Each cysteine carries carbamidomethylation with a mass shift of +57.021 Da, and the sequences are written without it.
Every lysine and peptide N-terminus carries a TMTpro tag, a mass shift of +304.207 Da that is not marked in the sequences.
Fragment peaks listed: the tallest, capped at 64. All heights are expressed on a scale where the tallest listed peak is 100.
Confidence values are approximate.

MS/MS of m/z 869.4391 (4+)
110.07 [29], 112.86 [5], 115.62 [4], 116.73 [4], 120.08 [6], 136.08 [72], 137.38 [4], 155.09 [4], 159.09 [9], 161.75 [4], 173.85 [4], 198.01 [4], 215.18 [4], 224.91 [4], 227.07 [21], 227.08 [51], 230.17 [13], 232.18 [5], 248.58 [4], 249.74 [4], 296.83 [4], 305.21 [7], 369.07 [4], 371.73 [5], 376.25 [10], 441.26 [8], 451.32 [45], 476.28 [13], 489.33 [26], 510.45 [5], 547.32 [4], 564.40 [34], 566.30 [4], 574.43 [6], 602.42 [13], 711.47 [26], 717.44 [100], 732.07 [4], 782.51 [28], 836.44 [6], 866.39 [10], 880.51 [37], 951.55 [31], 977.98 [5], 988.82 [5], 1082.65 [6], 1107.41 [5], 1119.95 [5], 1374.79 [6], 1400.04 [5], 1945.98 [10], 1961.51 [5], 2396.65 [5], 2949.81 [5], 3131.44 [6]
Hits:
1. ALIDYAQDSSYSWHCPGHSGGVAFLK - 90%
Modified residues: only the fixed ones; Elemental formula: C145[13C]14H234N36[15N]4O45S; Calculated mass: 3473.7324 Da; Error: -1.5 ppm; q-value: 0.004; Precursor neutral mass: 3473.727 Da
Fragment ions:
| m/z | ion |
|---|---|
| 110.07 | H immonium |
| 120.08 | F immonium |
| 136.08 | Y immonium |
| 159.09 | W immonium |
| 305.21 | whole tag |
| 376.25 | b1 |
| 451.32 | y1 |
| 489.33 | b2 |
| 564.40 | y2 |
| 602.42 | b3 |
| 711.47 | y3 |
| 717.44 | b4 |
| 782.51 | y4 |
| 880.51 | b5 |
| 951.55 | b6 |
| 1082.65 | y8 |

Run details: Proteolysis was carried out with trypsin. Run on Orbitrap Exploris 480. These are deconvoluted peaks, so an ion of higher charge, the precursor included, can appear at its 1+ m/z.